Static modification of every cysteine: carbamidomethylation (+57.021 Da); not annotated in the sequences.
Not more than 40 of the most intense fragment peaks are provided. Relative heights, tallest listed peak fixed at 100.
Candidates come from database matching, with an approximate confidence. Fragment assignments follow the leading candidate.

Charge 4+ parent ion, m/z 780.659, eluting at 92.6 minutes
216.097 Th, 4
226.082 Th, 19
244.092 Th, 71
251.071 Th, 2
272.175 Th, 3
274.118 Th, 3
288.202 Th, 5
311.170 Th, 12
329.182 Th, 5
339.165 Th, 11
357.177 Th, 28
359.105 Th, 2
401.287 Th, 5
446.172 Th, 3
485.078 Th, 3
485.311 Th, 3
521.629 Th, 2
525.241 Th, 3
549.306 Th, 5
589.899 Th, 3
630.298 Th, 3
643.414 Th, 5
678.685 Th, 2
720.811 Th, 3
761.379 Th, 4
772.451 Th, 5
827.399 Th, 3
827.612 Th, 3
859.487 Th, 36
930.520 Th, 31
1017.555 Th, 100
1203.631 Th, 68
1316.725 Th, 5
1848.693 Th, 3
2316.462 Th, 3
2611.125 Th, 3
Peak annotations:
y2	288.202
y3	401.287
y5	643.414
y6	772.451
y7	859.487
y8	930.520
y9	1017.555
y10	1203.631
y11	1316.725
internal EN-CO	216.097
internal EN-H2O	226.082
internal EN	244.092
internal WS	274.118
internal ENI-H2O	339.165
internal ENI	357.177
Hits:
  (carb)-EDIIEEVTVGYIRENIWSASEELLLR: 90%
Formula: C138H219N35O47
Calculated monoisotopic mass: 3118.5823 Da
Matched intensity: 84%
Source protein: Ras GTPase-activating-like protein IQGAP2 (IQGAP2, Q13576)
Organism: Homo sapiens
Observed mass: 3118.607 Da

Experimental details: Species: Homo sapiens. Conditions of this sample: clinical group: rheumatoid arthritis; material: CD8+ T cells; method: LC-MS/MS Q Exactive. The data were collected using HCD fragmentation.